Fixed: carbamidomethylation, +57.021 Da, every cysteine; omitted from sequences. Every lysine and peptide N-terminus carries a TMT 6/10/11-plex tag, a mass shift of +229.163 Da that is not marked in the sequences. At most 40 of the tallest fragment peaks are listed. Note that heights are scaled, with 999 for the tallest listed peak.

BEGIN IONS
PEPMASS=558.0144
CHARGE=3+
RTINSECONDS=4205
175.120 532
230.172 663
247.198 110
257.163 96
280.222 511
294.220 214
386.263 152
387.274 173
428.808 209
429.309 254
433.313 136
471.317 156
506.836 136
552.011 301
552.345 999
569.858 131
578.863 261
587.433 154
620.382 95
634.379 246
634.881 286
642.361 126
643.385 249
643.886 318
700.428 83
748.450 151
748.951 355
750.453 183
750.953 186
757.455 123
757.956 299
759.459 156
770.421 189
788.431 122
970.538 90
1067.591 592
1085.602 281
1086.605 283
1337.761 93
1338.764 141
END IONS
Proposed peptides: unknown
Neutral mass: 1671.021 Da

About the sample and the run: Organism: Desulfitobacterium hafniense DCB-2. Sample conditions: strain: DCB-2; material: cells; extract: OFF-Gel peptide fraction; fraction: 11. The digest was prepared with trypsin. Acquisition details: instrument Orbitrap Fusion Lumos, fragmentation HCD.